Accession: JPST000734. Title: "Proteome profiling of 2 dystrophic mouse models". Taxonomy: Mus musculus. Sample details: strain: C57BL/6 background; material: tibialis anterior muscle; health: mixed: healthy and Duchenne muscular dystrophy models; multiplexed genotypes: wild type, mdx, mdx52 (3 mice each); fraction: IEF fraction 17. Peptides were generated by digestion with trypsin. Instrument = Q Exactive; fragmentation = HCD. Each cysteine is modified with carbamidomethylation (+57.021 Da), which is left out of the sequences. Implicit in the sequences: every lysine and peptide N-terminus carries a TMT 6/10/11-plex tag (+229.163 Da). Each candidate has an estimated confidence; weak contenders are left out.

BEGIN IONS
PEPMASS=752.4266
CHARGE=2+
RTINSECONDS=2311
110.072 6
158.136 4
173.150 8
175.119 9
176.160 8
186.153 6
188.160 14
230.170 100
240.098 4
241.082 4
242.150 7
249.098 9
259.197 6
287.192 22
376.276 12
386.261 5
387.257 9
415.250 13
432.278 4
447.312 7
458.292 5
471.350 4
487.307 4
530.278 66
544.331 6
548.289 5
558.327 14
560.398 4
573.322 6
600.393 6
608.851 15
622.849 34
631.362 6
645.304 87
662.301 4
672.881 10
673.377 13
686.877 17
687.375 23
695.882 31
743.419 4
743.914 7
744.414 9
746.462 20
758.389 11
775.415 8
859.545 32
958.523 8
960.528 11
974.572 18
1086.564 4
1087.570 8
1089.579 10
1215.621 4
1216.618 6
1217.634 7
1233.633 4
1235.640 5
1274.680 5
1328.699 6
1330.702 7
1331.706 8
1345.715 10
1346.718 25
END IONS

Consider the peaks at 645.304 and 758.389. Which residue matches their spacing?
The spacing of 113.085 matches leucine or isoleucine (L/I), whose residue mass is 113.084.

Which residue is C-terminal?
Leucine or isoleucine (L/I).

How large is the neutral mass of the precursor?
Taking the proton mass 1.00728 off the m/z and then multiplying by 2 gives 1502.839 Da.

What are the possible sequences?
GQDDLKEQL (confidence 99%)

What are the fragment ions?
230.170: cleaved tag
242.150: y2-H2O
259.197: a1
287.192: b1
387.257: a2
415.250: b2
471.350: LK internal
487.307: KE internal
530.278: b3
558.327: b6++
600.393: LKE internal
622.849: b7++
645.304: b4
686.877: b8++
687.375: b8++ M+1
743.419: prec-H2O++
743.914: prec-NH3++
744.414: prec-NH3++ M+1
746.462: y4
758.389: b5
859.545: y5
974.572: y6

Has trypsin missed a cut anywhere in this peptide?
Cleavage was missed after K6, for a total of 1.

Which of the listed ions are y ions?
y4, y5 and y6.

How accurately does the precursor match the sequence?
The m/z calculates to 752.4246, so the error is +2.7 ppm.